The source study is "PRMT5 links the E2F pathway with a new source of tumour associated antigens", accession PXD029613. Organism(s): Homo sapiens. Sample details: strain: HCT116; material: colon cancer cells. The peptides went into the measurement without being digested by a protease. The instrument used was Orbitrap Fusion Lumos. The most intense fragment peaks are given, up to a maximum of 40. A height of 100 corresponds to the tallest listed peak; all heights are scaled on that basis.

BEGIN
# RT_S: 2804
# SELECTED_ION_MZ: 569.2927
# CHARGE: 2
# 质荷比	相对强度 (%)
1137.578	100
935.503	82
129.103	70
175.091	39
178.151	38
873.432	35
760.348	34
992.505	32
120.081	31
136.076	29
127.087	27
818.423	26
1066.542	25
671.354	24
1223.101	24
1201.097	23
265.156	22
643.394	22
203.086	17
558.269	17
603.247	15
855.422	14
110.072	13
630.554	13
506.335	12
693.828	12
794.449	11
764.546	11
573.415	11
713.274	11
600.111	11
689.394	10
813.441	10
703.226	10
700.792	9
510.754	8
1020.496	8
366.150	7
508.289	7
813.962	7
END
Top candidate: AMYEHKIFV - near certain, 99%
Molecular formula: C54H80N12O13S | Theoretical neutral mass: 1136.5689 Da | Protein: Glucose-6-phosphate isomerase (GPI, P06744) | Neutral mass: 1136.571 Da | Order taken from the database: none
Matched peaks: {"1137.578": "prec", "935.503": "y7", "175.091": "a2", "873.432": "b7", "760.348": "b6", "992.505": "a8", "120.081": "imm F", "136.076": "imm Y", "1066.542": "y8", "265.156": "y2", "643.394": "y5", "203.086": "b2", "558.269": "int(YEHK)", "855.422": "b7-18", "110.072": "imm H", "506.335": "y4", "510.754": "b8(2+)", "1020.496": "b8", "366.150": "b3", "508.289": "int(EHKI)"}